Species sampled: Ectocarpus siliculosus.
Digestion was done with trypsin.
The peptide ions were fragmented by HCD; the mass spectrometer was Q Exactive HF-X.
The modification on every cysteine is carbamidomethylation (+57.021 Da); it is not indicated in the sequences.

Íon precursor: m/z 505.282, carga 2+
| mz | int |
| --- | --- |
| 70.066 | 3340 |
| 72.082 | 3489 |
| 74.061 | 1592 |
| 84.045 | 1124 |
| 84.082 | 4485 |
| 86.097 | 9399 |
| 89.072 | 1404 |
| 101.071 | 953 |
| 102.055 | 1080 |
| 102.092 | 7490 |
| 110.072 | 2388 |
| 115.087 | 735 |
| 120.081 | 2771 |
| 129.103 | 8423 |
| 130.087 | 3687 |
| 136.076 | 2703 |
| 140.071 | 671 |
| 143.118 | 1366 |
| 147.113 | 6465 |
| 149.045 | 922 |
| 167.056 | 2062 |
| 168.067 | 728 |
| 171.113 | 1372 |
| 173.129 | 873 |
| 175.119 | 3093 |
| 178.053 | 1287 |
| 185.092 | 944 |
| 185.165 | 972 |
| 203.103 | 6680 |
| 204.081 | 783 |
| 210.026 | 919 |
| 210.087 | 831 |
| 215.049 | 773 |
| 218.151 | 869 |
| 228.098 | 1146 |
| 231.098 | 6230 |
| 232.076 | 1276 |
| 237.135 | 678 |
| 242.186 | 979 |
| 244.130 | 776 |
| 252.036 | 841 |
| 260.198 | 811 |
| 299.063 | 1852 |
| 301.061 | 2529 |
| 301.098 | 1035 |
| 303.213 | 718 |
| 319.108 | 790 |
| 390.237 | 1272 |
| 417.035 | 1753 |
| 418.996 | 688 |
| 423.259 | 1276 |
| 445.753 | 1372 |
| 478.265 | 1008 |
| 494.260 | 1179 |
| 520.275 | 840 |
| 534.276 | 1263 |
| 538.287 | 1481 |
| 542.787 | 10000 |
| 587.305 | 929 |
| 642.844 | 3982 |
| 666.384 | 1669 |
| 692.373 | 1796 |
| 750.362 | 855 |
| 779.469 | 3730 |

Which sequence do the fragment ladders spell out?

With a charge of 2+, the precursor at m/z 505.282 amounts to 1008.549 Da as a neutral molecule.

The y-ion series, read from the C-terminus, with a start of 19.018 (water plus a proton):
y1 147.113: +128.095 = K
y2 260.198: +113.085 = L/I
y3 423.259: +163.061 = Y
y4 538.287: +115.028 = D
y5 666.384: +128.097 = K
y6 779.469: +113.085 = L/I
Interval from the last y ion to the full peptide (MH+): 230.09 = perhaps E + T (order unknown)

The b-ion series, read from the N-terminus, with a start of 1.007 (one proton):
b2 231.098: +230.091 = perhaps E + T, or M + V (order unknown)
b? 587.305: +356.207 = an unassigned stretch
b? 750.362: +163.057 = Y
From the final b ion to the full peptide (MH+, water subtracted): 241.18 = perhaps K + L/I (order unknown)

What the steps support is [230.091]LKDYLK; they leave the rest open. L is written for L/I.

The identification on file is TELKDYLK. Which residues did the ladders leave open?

TE weighs 230.090, for the gap of 230.091.
The peptide's calculated mass is 1008.549 Da.

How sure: 99%
Peak annotations: a1+ (74.061); immonium E-H2O (84.045); immonium K-NH3 (84.082); immonium L/I (86.097); immonium E (102.055); y1-H2O+ (129.103); y1-NH3+ (130.087); immonium Y (136.076); y1+ (147.113); a2+ (203.103); b2+ (231.098); y2-H2O+ (242.186); y2+ (260.198); y6++ (390.237); y3+ (423.259); y7-H2O++ (445.753); y4-H2O+ (520.275); y4+ (538.287); b5+ (587.305); y5+ (666.384); b6+ (750.362); y6+ (779.469)